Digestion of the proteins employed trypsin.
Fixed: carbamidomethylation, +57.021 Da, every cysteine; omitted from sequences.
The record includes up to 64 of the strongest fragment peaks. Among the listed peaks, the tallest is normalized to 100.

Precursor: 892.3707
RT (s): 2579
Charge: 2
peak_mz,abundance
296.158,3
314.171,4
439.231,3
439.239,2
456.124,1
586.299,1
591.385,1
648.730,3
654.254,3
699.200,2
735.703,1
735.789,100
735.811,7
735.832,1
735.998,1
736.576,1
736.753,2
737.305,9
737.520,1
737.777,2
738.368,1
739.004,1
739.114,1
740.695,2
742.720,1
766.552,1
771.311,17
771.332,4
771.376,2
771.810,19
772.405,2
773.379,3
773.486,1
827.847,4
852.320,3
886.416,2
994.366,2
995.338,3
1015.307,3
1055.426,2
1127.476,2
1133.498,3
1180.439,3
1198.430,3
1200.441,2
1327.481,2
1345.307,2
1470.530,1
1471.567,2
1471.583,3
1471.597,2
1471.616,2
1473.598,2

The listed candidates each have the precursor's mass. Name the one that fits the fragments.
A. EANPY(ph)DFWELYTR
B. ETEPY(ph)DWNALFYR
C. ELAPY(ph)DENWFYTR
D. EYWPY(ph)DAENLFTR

C fits best. How many b and y ions does each candidate match? 2 for A, 1 for B, 9 for C and 1 for D.

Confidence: confident, 99%
Assignments: b_3-H2O+ 296.158; b_3+ 314.171; y_3+ 439.231; y_4+ 586.299; b_5+ 654.254; PY(ph)DEN internal 699.200; y_10++ 735.789; y_11++ 771.311; y_11++ isotope 771.810; y_12++ 827.847; y_6+ 886.416; b_8-H2O+ 994.366; b_8-NH3+ 995.338; b_9-H2O+ 1180.439; b_9+ 1198.430; b_10-H2O+ 1327.481